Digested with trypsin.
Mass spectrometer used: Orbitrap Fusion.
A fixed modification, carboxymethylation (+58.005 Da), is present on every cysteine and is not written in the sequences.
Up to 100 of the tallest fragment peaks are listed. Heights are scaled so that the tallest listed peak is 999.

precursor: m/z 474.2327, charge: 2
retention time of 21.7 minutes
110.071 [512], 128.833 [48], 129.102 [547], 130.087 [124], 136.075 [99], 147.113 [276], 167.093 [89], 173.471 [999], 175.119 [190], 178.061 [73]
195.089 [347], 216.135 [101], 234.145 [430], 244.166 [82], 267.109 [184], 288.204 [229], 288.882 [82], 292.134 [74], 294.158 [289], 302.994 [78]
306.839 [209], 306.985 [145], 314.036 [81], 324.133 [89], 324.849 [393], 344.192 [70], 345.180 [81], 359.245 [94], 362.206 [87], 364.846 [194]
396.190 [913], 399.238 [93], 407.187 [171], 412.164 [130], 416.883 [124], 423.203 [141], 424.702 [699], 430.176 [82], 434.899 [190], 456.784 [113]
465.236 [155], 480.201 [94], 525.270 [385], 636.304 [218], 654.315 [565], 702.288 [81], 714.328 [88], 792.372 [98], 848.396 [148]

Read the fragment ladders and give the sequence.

The 2+ precursor ion, m/z 474.2327, has neutral mass 946.451 Da.

Reading from the C-terminal end, the y series starts at water plus a proton (19.018):
y1 147.113: +128.095 = K
y2 234.145: +87.032 = S
y3 362.206: +128.061 = Q
y4 525.270: +163.064 = Y
y5 654.315: +129.045 = E
y7 848.396: +194.081 = possibly G + H (order not shown)
Last y ion to MH+: 99.06 = V

From a start of one proton (1.007), the b ions read from the N-terminal end:
b(n) 294.158: +293.151 = possibly H + R (order not shown)
b(n) 423.203: +129.045 = E
b(n) 714.328: +291.125 = possibly Q + Y (order not shown)
From the last b ion to the whole peptide (MH+ - H2O): 215.12 = possibly K + S (order not shown)

Partial sequence: V[gap 194.081]EYQSK.

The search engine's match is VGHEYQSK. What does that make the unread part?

- GH: calculated 194.080, observed 194.081
The whole peptide comes to 946.451 Da, against 946.451 measured.

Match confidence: 99%
What each peak is:
| m/z | ion |
|---|---|
| 396.19 | y6++ |
| 424.70 | y7++ |
| 654.32 | y5 |
| 129.10 | a2 |
| 110.07 | H immonium |
| 234.15 | y2 |
| 525.27 | y4 |
| 195.09 | int(GH) |
| 294.16 | b3 |
| 147.11 | y1 |
| 636.30 | y5-H2O |
| 267.11 | int(HE) |
| 465.24 | p-H2O++ |
| 848.40 | y7 |
| 423.20 | b4 |
| 412.16 | int(HEY-H2O) |
| 130.09 | y1-NH3 |
| 216.14 | y2-H2O |
| 136.08 | Y immonium |
| 167.09 | int(GH-CO) |
| 324.13 | int(GHE) |
| 714.33 | b6 |
| 362.21 | y3 |
| 430.18 | int(HEY) |
| 345.18 | y3-NH3 |
| 292.13 | int(YQ) |
| 344.19 | y3-H2O |